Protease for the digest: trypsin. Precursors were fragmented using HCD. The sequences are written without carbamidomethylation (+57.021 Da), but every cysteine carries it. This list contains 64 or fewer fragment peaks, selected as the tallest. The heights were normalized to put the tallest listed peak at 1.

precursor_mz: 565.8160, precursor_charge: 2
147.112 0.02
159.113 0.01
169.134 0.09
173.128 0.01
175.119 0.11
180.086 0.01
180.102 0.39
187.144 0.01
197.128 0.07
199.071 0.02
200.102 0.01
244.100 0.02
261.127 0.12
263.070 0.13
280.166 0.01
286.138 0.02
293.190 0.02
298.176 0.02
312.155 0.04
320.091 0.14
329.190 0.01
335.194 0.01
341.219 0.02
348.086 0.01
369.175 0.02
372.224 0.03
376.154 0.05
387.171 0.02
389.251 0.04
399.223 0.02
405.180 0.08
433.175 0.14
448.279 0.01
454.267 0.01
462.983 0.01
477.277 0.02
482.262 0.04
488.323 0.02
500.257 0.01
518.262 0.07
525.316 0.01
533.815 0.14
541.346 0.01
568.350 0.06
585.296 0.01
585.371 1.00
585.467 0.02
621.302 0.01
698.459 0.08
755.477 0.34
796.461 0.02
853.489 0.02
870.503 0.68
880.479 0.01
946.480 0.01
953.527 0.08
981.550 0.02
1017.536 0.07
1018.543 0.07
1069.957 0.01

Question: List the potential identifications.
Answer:
- IM[+15.9949]DGLPVTIR | firm

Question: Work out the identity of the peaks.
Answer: [(175.119, "y1"), (197.128, "b2-CH4SO"), (261.127, "b2"), (263.070, "internal M[+15.9949]D"), (280.166, "internal PVT-H2O"), (286.138, "internal DGL"), (293.190, "y5(2+)"), (298.176, "internal PVT"), (312.155, "b3-CH4SO"), (320.091, "internal M[+15.9949]DG"), (341.219, "y6-NH3(2+)"), (369.175, "b4-CH4SO"), (372.224, "y3-NH3"), (376.154, "b3"), (389.251, "y3"), (405.180, "a4"), (433.175, "b4"), (482.262, "b5-CH4SO"), (488.323, "y4"), (533.815, "precursor-CH4SO(2+)"), (568.350, "y5-NH3"), (585.371, "y5"), (698.459, "y6"), (755.477, "y7"), (870.503, "y8"), (1017.536, "y9"), (1018.543, "y9 isotope")]

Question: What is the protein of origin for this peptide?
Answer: Pyruvate, phosphate dikinase (AZI85_04020, A0A150WL83, Bdellovibrio bacteriovorus), residues 636 to 645; the same sequence is also encoded elsewhere (other genes: 3).

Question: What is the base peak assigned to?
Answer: Peak m/z 585.371 -> y5: the last 5 residues (PVTIR), charge 1+.

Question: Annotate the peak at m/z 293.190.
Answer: Peak at m/z 293.190, assigned y5(2+): the last 5 residues (PVTIR), charge 2+.

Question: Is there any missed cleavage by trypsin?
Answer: There are none.